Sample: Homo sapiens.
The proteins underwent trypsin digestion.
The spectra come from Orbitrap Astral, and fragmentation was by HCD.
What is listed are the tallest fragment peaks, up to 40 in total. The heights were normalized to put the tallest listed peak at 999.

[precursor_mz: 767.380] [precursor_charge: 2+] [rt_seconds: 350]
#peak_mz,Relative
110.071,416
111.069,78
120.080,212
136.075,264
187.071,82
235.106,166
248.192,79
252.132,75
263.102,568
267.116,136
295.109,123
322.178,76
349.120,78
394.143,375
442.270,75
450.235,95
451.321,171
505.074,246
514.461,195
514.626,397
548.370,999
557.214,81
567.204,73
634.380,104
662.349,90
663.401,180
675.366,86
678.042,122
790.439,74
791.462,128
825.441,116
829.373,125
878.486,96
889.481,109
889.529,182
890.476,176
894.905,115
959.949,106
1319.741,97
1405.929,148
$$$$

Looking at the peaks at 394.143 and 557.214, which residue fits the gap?
That is a gap of 163.071, so it matches tyrosine (Y) (residue mass 163.063).

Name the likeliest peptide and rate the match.
1. DFMYVSQDPK[TMTpro], 0.99

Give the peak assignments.
548.370: y2, 263.102: b2, 394.143: b3, 136.075: Imm-Y, 120.080: Imm-F, 663.401: y3, 451.321: y1, 235.106: a2, 267.116: MY-CO internal, 791.462: y4, 295.109: MY internal, 878.486: y5, 557.214: b4

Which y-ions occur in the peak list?
y1, y2, y3, y4 and y5.

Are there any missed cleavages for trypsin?
None.